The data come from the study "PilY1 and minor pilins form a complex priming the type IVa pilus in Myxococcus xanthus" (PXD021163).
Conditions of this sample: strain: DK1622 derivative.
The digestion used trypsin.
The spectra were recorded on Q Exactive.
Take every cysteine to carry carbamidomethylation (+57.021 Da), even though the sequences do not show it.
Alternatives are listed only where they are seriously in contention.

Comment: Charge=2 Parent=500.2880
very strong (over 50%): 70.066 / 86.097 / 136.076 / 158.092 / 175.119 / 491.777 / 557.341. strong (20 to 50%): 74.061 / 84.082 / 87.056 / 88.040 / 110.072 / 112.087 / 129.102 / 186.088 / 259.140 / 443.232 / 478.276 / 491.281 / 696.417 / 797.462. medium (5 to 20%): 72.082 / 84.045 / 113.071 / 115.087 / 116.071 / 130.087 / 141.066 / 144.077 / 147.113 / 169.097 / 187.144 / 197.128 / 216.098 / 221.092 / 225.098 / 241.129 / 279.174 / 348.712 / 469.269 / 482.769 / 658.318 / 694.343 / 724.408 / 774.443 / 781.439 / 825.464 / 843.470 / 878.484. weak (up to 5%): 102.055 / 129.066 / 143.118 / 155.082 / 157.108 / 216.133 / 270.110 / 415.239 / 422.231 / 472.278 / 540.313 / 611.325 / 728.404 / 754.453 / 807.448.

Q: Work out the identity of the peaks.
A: 175.119 y1 +R | 557.341 y5 | 279.174 y5 2+ | 186.088 b2 +NA | 443.232 b4 +TR | 611.325 b6 +PA | 724.408 b7 +L | 825.464 b8 +T | 157.108 y1-H2O | 540.313 y5-NH3 | 696.417 y6-NH3 | 348.712 y6-NH3 2+ | 797.462 y7-NH3 | 270.110 b3-NH3 | 807.448 b8-H2O | 87.056 a1 | 158.092 a2 | 259.140 a3 | 415.239 a4 | 491.281 p-H2O 2+ | 491.777 p-NH3 2+ | 169.097 int PA | 70.066 imm(P) | 74.061 imm(T) | 86.097 imm(L/I) | 112.087 imm(R-NH3)

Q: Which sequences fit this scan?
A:
- NATRPALTR (prob. 0.99)